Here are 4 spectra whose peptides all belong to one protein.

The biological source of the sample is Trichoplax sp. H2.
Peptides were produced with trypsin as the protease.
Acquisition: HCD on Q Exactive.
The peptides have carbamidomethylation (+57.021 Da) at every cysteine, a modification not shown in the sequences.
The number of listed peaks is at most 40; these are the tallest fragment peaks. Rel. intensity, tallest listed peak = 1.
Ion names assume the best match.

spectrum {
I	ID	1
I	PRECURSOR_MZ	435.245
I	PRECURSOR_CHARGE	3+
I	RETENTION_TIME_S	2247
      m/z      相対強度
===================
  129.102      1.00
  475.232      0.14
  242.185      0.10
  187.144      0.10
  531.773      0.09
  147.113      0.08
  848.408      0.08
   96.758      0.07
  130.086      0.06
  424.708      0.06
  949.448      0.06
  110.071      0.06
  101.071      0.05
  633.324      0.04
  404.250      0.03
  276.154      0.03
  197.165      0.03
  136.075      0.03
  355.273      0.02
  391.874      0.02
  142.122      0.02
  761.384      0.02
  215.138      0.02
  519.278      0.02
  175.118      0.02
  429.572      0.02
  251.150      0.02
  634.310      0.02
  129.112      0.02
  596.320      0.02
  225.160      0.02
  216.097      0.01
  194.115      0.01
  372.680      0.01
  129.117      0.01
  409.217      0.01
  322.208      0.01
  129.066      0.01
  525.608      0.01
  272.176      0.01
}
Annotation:
mz,ion
129.102,y1-18
475.232,y8(2+)
242.185,b2
531.773,y9(2+)
147.113,y1
848.408,y7
130.086,y1-17
424.708,y7(2+)
949.448,y8
101.071,Imm-Q
633.324,y5
404.250,y3
276.154,y2
355.273,b3
761.384,y6
519.278,y4
429.572,p-17(3+)
225.160,b2-17
194.115,y3-17(2+)
372.680,y6-17(2+)
272.176,b5(2+)
Peptide: LKITSQNDKEK, probability 0.99

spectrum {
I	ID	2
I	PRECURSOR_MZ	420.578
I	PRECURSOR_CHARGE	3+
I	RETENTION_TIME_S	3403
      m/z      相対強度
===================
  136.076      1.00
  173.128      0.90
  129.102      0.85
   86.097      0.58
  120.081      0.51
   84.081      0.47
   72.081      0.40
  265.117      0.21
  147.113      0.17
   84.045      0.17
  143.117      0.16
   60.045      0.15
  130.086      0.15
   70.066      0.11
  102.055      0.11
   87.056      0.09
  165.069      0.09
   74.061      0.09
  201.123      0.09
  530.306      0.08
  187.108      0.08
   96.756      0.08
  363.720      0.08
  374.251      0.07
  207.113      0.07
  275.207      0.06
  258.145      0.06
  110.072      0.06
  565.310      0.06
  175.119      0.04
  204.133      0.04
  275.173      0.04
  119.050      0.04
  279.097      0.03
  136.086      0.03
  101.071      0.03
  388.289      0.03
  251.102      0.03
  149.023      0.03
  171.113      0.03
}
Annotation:
mz,ion
173.128,a2
129.102,y1-18
86.097,Imm-L/I
84.081,Imm-K-17
147.113,y1
84.045,Imm-E-18
60.045,a1
130.086,y1-17
102.055,Imm-E
74.061,y1(2+)
201.123,b2
530.306,y9(2+)
275.207,y2
258.145,b3
388.289,y3
Peptide: SLGLKDEEIKK, probability 0.98

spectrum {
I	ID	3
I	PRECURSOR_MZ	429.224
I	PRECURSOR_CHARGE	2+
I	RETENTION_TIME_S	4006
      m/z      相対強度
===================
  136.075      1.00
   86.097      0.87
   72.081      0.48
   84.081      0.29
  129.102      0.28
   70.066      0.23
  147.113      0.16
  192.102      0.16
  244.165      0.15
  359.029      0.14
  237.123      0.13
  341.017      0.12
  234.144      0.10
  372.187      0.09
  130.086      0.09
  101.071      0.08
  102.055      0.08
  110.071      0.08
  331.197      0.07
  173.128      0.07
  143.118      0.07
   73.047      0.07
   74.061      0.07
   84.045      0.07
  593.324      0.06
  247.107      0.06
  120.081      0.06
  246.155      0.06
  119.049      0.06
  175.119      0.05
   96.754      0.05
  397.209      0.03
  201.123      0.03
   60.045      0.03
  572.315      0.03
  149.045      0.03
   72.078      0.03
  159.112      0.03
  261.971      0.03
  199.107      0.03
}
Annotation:
mz,ion
136.075,Imm-Y
72.081,Imm-V
84.081,Imm-K-17
129.102,y1-18
70.066,Imm-P
147.113,y1
244.165,y2
237.123,a2
130.086,y1-17
331.197,y3
173.128,int. TV-28
74.061,Imm-T
593.324,y5
247.107,b2-18
201.123,int. TV
60.045,Imm-S
Peptide: YTVYSPK, probability 0.99

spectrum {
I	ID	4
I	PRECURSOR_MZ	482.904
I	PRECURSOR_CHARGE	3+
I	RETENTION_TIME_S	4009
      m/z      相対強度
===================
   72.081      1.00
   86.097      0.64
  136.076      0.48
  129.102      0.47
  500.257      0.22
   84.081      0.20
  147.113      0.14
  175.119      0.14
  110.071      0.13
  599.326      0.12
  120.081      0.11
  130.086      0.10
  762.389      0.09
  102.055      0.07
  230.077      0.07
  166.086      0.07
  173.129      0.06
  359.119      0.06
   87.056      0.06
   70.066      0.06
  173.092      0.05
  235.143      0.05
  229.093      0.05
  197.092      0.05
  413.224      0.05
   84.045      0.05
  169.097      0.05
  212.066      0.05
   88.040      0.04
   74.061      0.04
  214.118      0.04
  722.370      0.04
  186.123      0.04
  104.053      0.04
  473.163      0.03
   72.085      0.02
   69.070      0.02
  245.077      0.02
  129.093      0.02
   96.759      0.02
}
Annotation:
mz,ion
72.081,Imm-V
86.097,Imm-L/I
136.076,Imm-Y
500.257,y4
175.119,y1
110.071,Imm-H
599.326,y5
762.389,y6
102.055,Imm-E
230.077,int. ND
359.119,int. NDE
87.056,Imm-N
229.093,int. NN
197.092,b2-17
413.224,y3
84.045,Imm-E-18
88.040,Imm-D
74.061,Imm-T
214.118,b2
186.123,a2
473.163,int. NNDE
245.077,int. DE
Peptide: VNNDEIYVSTHR, probability 0.99

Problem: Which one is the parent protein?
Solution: leucine--tRNA ligase (TRIADDRAFT_61696, B3SBQ2, Trichoplax adhaerens).

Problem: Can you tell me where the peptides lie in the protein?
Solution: SLGLKDEEIKK (153-163), YTVYSPK (227-233), VNNDEIYVSTHR (308-319), LKITSQNDKEK (439-449).

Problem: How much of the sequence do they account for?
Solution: 4% of the sequence (41 out of 1130 residues).